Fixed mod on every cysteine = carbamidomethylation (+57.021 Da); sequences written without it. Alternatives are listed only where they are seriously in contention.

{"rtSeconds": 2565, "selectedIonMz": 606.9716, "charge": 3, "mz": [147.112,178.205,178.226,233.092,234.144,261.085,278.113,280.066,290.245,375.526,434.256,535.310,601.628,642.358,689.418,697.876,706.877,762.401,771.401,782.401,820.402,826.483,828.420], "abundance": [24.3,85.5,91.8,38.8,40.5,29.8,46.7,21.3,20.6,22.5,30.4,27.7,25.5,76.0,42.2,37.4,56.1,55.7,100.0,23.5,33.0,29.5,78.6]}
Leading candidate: YNEESQK[GG]HAALSLSK (0.99)
Chemical formula: C77H123N23O28; Calculated mass: 1817.8908 Da; Mass error: +1.2 ppm; Share of listed intensity explained: 62%; Protein: Integrin-linked kinase-associated serine/threonine phosphatase 2C (ILKAP, Q9H0C8); Taxon: Homo sapiens; Measured neutral mass: 1817.893 Da
Fragment annotation:
m/z 147.112: y1
m/z 234.144: y2
m/z 261.085: b2-NH3
m/z 278.113: b2
m/z 434.256: y4
m/z 642.358: y11²⁺
m/z 689.418: y7
m/z 697.876: y12-H2O²⁺
m/z 706.877: y12²⁺
m/z 762.401: y13-H2O²⁺
m/z 771.401: y13²⁺
m/z 826.483: y8
m/z 828.420: y14²⁺

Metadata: Taxon: Homo sapiens. Sample details: strain: HEK293T; material: cells; genotype: mysterin RING finger mutant (H4014N) overexpression; extract: K-ε-GG ubiquitin remnant peptide enrichment. Digested with trypsin. Measured on Orbitrap Fusion Lumos (HCD).